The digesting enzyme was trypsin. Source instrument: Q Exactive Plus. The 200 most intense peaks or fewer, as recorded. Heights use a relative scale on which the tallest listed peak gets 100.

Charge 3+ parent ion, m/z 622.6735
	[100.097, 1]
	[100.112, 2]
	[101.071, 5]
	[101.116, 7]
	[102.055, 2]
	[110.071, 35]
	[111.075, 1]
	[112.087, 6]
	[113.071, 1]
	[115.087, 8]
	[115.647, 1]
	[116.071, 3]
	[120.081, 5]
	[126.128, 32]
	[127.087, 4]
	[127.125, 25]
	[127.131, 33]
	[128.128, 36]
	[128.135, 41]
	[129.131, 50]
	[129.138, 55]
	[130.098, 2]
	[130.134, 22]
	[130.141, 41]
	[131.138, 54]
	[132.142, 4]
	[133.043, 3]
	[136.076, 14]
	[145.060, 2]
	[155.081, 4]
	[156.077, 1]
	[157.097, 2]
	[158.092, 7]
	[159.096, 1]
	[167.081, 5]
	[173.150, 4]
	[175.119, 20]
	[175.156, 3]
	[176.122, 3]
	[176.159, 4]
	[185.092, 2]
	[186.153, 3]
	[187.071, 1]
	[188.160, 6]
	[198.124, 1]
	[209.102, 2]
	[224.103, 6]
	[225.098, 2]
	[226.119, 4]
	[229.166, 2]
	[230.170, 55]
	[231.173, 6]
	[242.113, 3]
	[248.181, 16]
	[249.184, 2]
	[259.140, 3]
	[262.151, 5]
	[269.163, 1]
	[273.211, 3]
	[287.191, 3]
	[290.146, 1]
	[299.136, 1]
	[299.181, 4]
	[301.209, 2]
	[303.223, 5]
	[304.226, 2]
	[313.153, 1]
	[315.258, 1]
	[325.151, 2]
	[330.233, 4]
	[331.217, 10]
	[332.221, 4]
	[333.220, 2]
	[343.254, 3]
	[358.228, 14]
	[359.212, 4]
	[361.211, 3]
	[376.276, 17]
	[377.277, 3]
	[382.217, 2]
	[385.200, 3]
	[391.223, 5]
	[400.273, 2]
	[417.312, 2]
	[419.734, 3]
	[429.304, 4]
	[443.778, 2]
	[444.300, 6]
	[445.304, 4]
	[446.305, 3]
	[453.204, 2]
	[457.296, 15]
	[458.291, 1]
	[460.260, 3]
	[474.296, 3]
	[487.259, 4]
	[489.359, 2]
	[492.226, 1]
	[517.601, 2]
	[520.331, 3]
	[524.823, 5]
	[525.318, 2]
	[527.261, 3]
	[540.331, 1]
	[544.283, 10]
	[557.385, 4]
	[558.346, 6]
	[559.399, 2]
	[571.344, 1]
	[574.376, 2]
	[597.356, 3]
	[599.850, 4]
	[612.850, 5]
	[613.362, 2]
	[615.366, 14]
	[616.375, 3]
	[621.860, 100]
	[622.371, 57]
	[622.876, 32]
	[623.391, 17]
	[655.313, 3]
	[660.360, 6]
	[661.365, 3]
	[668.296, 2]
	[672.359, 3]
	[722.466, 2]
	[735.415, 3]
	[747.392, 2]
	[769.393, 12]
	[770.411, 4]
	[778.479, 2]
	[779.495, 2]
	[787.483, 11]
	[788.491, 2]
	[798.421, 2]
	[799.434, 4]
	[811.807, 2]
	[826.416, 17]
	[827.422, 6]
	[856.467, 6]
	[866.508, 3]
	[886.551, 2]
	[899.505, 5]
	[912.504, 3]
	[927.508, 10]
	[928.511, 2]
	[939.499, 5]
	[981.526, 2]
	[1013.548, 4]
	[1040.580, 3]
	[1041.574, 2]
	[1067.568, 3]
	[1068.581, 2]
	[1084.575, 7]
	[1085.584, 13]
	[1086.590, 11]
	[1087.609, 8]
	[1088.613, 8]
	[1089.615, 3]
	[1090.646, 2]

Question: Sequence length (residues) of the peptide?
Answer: Residue count: 19.

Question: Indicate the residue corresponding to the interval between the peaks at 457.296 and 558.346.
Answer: The gap is 101.050, which matches threonine (T), residue mass 101.048.

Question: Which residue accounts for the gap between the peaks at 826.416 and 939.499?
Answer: With a residue mass of 113.084, leucine or isoleucine (L/I) matches the gap of 113.083.

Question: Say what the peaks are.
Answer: tag ion at 230.170 | reporter at 129.138 | reporter at 131.138 | reporter at 129.131 | reporter at 128.135 | reporter at 130.141 | reporter at 128.128 | reporter at 127.131 | reporter at 126.128 | reporter at 127.125 | reporter at 130.134 | y1 at 175.119 | y9 at 826.416 | b3 at 457.296 | b5 at 615.366 | b2 at 358.228 | y8 at 769.393 | y6 at 544.283 | b9 at 927.508 | y1-17 at 158.092 | tag ion+i at 231.173 | b8 at 856.467 | imm(R-17) at 112.087 | b4 at 558.346 | y9+i at 827.422 | GPS-18 internal at 224.103 | y10 at 939.499 | imm(Q) at 101.071 | a2 at 330.233 | y5 at 487.259 | a3 at 429.304 | reporter+i at 132.142 | y7-17 at 655.313 | y8^2 at 385.200 | y6-17 at 527.261 | b5-18 at 597.356 | a1 at 273.211 | y1+i at 176.122 | GPS internal at 242.113 | b1 at 301.209 | b9+i at 928.511 | b4-18 at 540.331 | GPSG internal at 299.136 | y1-17+i at 159.096

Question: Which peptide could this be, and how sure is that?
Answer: [+229.1629]-AGVTGPSGAIGPQGPSGAR
Est. probability: 0.99

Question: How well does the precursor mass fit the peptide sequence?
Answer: Since the calculated m/z is 622.6725, the error works out to +1.5 ppm.

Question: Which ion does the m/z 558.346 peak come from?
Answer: The signal at m/z 558.346 is annotated b4: the first 4 residues (AGVT), charge 1+.